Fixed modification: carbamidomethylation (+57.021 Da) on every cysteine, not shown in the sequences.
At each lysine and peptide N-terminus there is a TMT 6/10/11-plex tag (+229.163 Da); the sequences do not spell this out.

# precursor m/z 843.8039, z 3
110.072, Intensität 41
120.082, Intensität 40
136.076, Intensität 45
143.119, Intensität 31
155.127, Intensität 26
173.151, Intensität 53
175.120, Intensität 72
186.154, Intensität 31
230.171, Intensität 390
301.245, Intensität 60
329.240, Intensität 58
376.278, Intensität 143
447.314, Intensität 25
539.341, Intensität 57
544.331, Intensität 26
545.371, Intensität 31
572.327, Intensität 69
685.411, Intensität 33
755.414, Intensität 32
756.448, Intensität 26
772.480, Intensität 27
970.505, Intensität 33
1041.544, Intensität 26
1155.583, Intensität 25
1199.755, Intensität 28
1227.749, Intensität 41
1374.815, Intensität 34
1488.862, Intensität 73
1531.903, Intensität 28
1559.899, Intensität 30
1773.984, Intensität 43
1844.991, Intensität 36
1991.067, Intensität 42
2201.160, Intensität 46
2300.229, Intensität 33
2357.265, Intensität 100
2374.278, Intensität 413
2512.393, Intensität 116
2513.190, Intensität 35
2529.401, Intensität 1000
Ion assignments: immonium F 120.082; immonium Y 136.076; cleaved tag 230.171; a1 301.245; b1 329.240; y1 376.278; y2 539.341; a3 544.331; b3 572.327; b4 685.411; y4 755.414; b5 756.448; y6 970.505; y7 1041.544; y8 1155.583; a7 1199.755; b7 1227.749; b8 1374.815; b9 1488.862; a10 1531.903; b10 1559.899; y12 1844.991; b14 1991.067; y15 2201.160; p 2529.401
Match: VNEIANKFNASQSEYK
Confidence in the match: confident
Theoretical neutral mass: 2528.3843 Da
Intensity explained: 69%
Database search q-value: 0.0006
From protein: sn-glycerol-3-phosphate-binding periplasmic protein UgpB (ugpB, Q0K995)
Protein positions: 42-57
Neutral mass: 2528.390 Da

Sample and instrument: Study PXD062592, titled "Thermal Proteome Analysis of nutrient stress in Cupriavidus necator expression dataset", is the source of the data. In terms of species, the sample is from Cupriavidus necator H16. Experimental condition: strain: H16; material: cells. Enzymatic digestion was performed using trypsin. Note that the instrument was Q Exactive. Fragment peaks have been charge-reduced to 1+ wherever their charge could be determined.